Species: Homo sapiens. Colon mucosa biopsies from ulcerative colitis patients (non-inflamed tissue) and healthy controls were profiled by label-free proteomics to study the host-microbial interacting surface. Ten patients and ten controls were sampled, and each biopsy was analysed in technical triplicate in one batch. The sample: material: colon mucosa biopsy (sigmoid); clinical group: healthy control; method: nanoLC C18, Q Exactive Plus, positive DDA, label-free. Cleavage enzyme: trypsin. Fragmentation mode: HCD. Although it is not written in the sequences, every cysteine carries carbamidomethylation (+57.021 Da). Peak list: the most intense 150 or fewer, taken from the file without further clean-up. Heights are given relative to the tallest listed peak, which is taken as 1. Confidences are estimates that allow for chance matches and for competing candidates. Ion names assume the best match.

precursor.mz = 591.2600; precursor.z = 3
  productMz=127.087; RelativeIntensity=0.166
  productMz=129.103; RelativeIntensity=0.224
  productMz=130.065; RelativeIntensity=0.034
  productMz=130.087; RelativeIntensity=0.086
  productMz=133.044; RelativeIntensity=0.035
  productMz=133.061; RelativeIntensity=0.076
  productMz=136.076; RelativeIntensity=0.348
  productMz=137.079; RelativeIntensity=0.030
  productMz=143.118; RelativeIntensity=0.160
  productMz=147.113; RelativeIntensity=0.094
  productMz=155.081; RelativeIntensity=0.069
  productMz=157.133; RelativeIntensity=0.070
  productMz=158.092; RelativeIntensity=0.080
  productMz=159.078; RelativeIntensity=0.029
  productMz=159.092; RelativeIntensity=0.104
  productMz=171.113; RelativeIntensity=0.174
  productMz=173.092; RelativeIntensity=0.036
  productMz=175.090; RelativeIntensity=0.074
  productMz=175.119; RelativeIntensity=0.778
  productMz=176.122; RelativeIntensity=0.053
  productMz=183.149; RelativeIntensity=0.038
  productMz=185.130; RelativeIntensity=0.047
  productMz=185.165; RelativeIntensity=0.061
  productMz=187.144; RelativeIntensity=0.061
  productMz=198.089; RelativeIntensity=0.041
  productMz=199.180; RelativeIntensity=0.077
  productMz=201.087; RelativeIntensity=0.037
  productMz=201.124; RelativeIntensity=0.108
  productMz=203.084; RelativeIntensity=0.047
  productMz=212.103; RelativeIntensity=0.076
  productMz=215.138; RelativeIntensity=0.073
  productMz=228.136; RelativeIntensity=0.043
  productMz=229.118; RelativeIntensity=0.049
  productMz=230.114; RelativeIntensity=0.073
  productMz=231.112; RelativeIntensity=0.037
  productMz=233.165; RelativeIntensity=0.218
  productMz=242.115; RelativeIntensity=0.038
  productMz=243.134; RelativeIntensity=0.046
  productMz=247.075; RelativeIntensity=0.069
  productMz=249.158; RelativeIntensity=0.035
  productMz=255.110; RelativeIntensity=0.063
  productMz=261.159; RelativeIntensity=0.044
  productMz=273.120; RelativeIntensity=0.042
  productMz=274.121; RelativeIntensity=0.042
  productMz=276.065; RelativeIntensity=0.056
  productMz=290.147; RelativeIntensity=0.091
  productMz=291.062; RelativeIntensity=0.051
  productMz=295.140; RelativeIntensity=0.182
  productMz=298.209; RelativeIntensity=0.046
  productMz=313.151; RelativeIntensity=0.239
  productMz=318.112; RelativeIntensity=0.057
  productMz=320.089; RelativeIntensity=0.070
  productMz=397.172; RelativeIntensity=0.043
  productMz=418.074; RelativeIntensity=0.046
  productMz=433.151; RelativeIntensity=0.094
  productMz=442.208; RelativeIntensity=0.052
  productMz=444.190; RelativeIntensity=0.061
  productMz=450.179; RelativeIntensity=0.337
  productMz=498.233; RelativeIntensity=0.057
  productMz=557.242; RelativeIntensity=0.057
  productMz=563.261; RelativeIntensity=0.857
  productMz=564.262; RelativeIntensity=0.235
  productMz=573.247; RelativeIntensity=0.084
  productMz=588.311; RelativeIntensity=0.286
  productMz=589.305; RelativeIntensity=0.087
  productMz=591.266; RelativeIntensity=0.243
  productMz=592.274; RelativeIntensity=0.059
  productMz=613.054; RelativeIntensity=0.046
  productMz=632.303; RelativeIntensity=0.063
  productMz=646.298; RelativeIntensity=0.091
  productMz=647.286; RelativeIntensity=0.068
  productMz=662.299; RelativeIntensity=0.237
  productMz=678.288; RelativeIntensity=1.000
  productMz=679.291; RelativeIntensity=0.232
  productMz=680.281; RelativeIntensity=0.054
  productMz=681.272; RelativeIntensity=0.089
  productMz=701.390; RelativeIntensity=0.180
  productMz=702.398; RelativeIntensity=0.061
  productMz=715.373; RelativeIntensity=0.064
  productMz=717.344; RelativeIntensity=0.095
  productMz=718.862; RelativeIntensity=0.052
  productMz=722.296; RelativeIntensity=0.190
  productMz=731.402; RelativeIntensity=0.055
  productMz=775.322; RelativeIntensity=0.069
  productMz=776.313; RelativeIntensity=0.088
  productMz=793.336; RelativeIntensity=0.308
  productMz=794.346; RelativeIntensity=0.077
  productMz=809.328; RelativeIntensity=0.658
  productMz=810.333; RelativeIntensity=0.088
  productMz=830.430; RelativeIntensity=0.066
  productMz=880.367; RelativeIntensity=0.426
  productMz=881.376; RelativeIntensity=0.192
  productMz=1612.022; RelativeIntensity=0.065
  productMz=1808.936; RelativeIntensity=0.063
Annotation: 175.12: y1; 290.15: y2; 450.18: y3; 563.26: y4; 678.29: y5; 809.33: y6; 880.37: y7; 444.19: b4; 722.30: b6; 793.34: b7; 158.09: y1-NH3; 273.12: y2-NH3; 433.15: y3-NH3; 573.25: b5-H2O; 775.32: b7-H2O; 776.31: b7-NH3; 143.12: AV-CO internal; 171.11: AV internal; 175.09: MA-CO internal; 201.12: DL-CO internal; 203.08: MA internal; 212.10: PN internal; 229.12: DL internal; 247.08: MD internal; 274.12: LC internal; 276.07: CD internal; 295.14: PNT-H2O internal; 313.15: PNT internal; 318.11: AMD internal; 662.30: PNTFMA internal; 133.04: imm. C(cam); 176.12: y1 M+1; 564.26: y4 M+1; 679.29: y5 M+1; 794.35: b7 M+1; 810.33: y6 M+1; 881.38: y7 M+1
Rank 1: MPNTFMAVAMDLCDR - 99%
Elemental formula: C73H118N20O23S4
Explained intensity: 62%
From protein: Sialate O-acetylesterase (SIAE, Q9HAT2)
Organism: Homo sapiens
Precursor neutral mass: 1770.758 Da
Residues the ladder does not order: M1-T4, F5-M6